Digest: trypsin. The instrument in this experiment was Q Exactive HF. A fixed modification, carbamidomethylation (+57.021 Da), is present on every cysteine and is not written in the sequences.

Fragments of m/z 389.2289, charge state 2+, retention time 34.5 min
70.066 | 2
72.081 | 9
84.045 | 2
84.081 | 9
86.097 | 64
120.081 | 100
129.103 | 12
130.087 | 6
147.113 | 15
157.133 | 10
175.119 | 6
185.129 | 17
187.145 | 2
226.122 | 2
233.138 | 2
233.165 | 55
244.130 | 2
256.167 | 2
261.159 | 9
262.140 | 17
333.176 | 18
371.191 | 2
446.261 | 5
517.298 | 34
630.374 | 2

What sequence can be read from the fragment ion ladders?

The precursor, m/z 389.2289 with charge state 2+, has neutral mass 776.443 Da.

Take water plus a proton (19.018) as the start and read the y series from the C-terminus:
y1 147.113: +128.095 = K
y2 262.140: +115.027 = D
y3 333.176: +71.036 = A
y4 446.261: +113.085 = L/I
y5 517.298: +71.037 = A
y6 630.374: +113.076 = L/I
Beyond the last y ion, up to the whole peptide (MH+): 147.08 = F

The matched peptide reads FIALADK and has a calculated mass of 776.443 Da. Caveat: nothing in these steps tells L from I.

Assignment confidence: secure
Fragment matches:
147.11 → y1+
262.14 → y2+
333.18 → y3+
446.26 → y4+
517.30 → y5+
630.37 → y6+
261.16 → b2+
129.10 → y1-H2O+
130.09 → y1-NH3+
244.13 → y2-H2O+
233.17 → a2+
157.13 → internal-IA-CO
185.13 → internal-IA
256.17 → internal-ALA
371.19 → internal-ALAD
84.08 → Imm-K-NH3
86.10 → Imm-L/I
120.08 → Imm-F